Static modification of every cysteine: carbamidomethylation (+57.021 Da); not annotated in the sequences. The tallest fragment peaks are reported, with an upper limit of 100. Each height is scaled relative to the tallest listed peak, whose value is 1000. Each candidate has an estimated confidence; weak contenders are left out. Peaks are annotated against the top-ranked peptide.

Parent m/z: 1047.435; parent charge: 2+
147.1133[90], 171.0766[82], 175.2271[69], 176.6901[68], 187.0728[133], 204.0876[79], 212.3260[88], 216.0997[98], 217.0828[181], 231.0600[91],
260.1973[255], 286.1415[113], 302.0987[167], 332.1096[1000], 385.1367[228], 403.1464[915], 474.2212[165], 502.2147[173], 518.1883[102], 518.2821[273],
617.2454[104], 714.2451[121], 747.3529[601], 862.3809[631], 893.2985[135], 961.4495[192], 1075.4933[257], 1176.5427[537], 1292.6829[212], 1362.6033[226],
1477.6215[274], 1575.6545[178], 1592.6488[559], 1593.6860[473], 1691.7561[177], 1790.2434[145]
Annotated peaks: 147.1133 [y1]; 260.1973 [y2]; 518.2821 [y4]; 747.3529 [y7]; 862.3809 [y8]; 961.4495 [y9]; 1075.4933 [y10]; 1176.5427 [y11]; 1362.6033 [y13]; 1477.6215 [y14]; 1592.6488 [y15]; 217.0828 [b2]; 332.1096 [b3]; 403.1464 [b4]; 502.2147 [b5]; 617.2454 [b6]; 385.1367 [b4-H2O]; 474.2212 [a5]; 187.0728 [int DA]; 216.0997 [int TN]; 231.0600 [int DD]; 286.1415 [int DAV]; 302.0987 [int DDA]
Interpretation: TDDAVDDGETNVDGGDEELK
P(correct): 99%
PTMs: none; Calculated monoisotopic mass: 2092.8556 Da; Cleavages seen: 14 of 19; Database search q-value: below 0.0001; Residues whose order the peaks leave open: T1-D2, G8-E9, G14-D16

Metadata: Protease used: trypsin. Fragmented using HCD.